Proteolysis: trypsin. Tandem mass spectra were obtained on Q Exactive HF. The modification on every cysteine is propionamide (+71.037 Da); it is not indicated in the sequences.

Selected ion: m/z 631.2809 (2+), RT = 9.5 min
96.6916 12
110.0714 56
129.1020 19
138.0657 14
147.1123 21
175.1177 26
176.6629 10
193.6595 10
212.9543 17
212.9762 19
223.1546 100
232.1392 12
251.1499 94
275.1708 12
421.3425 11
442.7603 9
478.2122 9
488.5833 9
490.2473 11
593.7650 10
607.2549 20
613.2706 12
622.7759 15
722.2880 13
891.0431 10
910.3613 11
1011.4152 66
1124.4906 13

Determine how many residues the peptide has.
It contains 11 residues.

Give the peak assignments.
147.1123: y1
478.2122: y4
607.2549: y5
722.2880: y6
910.3613: y8
1011.4152: y9
1124.4906: y10
251.1499: b2
129.1020: y1-H2O
223.1546: a2
110.0714: immonium H

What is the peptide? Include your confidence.
HITSTN(deam)EDSEK
How sure: 98%

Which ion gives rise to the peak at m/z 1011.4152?
That peak, m/z 1011.4152, is y9: the last 9 residues (TSTNEDSEK), charge 1+.

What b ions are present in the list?
b2.

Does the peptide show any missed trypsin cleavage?
None.